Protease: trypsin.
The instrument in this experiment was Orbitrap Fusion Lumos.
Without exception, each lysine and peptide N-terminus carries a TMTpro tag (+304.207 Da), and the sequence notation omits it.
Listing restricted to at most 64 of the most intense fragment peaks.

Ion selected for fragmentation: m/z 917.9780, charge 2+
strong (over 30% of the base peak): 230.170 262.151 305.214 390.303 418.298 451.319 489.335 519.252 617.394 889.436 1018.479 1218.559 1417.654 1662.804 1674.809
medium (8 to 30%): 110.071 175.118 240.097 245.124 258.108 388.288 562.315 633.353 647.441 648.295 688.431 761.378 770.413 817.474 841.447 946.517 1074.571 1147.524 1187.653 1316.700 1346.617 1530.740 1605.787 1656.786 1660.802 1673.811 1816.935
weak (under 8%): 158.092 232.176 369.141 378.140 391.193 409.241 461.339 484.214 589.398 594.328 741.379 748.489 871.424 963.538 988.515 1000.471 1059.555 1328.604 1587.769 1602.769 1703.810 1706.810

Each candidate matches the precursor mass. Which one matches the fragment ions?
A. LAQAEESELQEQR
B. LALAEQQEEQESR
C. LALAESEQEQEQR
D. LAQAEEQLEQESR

Best fit: D

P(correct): 99%
Ions assigned:
mz,ion
175.118,y1
262.151,y2
391.193,y3
519.252,y4
648.295,y5
761.378,y6
889.436,y7
1018.479,y8
1147.524,y9
1218.559,y10
1346.617,y11
1417.654,y12
418.298,b1
489.335,b2
617.394,b3
688.431,b4
817.474,b5
946.517,b6
1074.571,b7
1187.653,b8
1316.700,b9
158.092,y1-17
245.124,y2-17
871.424,y7-18
1000.471,y8-18
1328.604,y11-18
390.303,a1
461.339,a2
589.398,a3
240.097,internal EQ-18
258.108,internal EQ
305.214,intact tag